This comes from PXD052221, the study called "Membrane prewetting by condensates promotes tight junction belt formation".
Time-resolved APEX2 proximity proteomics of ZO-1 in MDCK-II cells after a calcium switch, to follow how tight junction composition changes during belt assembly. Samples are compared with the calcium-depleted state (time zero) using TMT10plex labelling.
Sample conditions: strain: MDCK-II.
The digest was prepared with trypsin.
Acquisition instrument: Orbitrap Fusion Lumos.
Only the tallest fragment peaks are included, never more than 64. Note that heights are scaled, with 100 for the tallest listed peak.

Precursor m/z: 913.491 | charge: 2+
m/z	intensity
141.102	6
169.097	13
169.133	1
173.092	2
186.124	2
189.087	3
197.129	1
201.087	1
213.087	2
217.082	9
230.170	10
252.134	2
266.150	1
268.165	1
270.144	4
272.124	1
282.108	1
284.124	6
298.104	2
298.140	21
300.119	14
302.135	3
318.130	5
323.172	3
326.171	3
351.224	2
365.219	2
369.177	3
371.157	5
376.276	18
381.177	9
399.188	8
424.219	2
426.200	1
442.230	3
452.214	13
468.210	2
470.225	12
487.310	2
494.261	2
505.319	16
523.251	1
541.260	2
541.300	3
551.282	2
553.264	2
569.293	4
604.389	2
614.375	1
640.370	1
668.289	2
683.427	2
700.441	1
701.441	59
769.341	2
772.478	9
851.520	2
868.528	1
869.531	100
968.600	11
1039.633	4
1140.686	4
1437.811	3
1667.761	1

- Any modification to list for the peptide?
  Yes, it is modified: a TMT 6/10/11-plex tag on K16.

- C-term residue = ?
  K (lysine).

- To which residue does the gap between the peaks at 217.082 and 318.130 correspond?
  The spacing comes out at 101.048. That corresponds to threonine (T), residue mass 101.048.

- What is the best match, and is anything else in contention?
  #1 SETAPAETAVPAPVEK[+229.1629] | 99%

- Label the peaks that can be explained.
  869.531: y6, 701.441: y4, 298.140: internal PAE, 376.276: y1, 505.319: y2, 300.119: b3-H2O, 169.097: internal AP, 470.225: internal PAETA, 968.600: y7, 230.170: intact tag, 217.082: b2, 772.478: y5, 399.188: internal ETAP, 141.102: internal AP-CO, 284.124: internal ETA-H2O, 371.157: b4-H2O, 318.130: b3, 569.293: internal PAETAV, 1039.633: y8, 270.144: internal TAP, 1140.686: y9, 189.087: a2, 369.177: internal APAE, 326.171: internal PVE, 1437.811: y12, 302.135: internal ETA, 604.389: y3, 252.134: internal TAP-H2O, 851.520: y6-H2O, 494.261: internal PAPVE, 173.092: internal TA, 487.310: y2-H2O, 668.289: b7-H2O, 365.219: internal VPAP, 468.210: b5-H2O, 769.341: b8-H2O, 683.427: y4-H2O, 201.087: internal AE, 266.150: internal PAP, 197.129: internal VP, 169.133: internal VP-CO, 268.165: internal AVP

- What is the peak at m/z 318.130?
  The signal at m/z 318.130 is annotated b3: the first 3 residues (SET), charge 1+.

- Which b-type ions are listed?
  b2 and b3.